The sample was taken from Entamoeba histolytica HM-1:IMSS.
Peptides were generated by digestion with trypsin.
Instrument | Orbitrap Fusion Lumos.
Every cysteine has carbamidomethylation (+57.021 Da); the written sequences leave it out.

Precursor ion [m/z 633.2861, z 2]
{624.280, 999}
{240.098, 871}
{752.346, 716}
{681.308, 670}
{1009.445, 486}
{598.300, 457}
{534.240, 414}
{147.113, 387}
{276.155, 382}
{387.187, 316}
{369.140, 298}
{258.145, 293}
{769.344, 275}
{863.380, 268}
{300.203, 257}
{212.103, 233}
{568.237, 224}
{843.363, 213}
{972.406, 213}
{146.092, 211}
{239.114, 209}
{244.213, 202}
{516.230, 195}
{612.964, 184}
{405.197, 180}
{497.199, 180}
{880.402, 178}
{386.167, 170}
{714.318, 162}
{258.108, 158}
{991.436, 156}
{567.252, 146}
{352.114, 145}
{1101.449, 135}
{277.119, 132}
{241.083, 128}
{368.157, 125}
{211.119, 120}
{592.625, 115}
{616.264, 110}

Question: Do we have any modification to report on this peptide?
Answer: The answer is no.

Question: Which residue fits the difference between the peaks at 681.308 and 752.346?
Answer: The gap is 71.038, which matches alanine (A), residue mass 71.037.

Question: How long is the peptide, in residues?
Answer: 10 residues.

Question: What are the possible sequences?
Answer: QQEQAFEEEK
How sure: almost certain, 99%

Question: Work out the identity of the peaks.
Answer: precursor-H2O^2 624.280 | b2-NH3 240.098 | y6 752.346 | y5 681.308 | y8 1009.445 | y4 534.240 | y1 147.113 | y2 276.155 | y3-H2O 387.187 | b3-NH3 369.140 | y2-H2O 258.145 | y7-NH3 863.380 | b5-NH3 568.237 | b7-H2O 843.363 | b8-H2O 972.406 | b2-H2O 239.114 | y4-H2O 516.230 | y3 405.197 | b4-NH3 497.199 | y7 880.402 | b3 386.167 | b6-H2O 714.318 | QE internal 258.108 | y8-H2O 991.436 | b5-H2O 567.252 | b9-H2O 1101.449 | FE internal 277.119 | b3-H2O 368.157

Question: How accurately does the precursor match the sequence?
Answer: The theoretical value, m/z 633.2859, yields a relative error of +0.4 ppm.

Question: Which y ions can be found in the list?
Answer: y1, y2, y3, y4, y5, y6, y7 and y8.

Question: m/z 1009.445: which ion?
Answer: The m/z 1009.445 peak is y8, meaning the last 8 residues (EQAFEEEK), charge 1+.